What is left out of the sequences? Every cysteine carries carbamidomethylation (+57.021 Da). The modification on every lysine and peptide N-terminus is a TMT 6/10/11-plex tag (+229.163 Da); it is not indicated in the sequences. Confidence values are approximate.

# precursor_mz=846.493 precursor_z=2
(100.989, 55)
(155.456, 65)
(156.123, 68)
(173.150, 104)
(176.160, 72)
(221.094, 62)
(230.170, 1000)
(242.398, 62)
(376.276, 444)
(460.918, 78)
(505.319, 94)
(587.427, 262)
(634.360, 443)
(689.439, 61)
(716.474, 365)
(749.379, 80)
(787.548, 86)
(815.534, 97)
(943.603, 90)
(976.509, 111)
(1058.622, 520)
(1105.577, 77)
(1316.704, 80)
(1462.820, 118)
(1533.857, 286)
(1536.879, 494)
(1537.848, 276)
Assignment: KEVQDEEK [confident, 99%]
Mods: only the fixed ones
Matched intensity: 68%
Backbone bonds with an ion: 7 of 7
Taxon: Homo sapiens
Measured neutral mass: 1690.971 Da
Fragment assignments:
ion	m/z
y1	376.28
y2	505.32
y3	634.36
y4	749.38
y6	976.51
y7	1105.58
b1	587.43
b2	716.47
b3	815.53
b4	943.60
b5	1058.62
b7	1316.70
a3	787.55
whole tag	230.17

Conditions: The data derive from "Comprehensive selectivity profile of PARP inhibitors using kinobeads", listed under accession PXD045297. The analysed material came from Homo sapiens. Experimental condition: material: lysate mix of HEK293, K-562, HepG2 cells and placenta; method: kinobeads pull-down, TMT labelled. Enzyme: trypsin.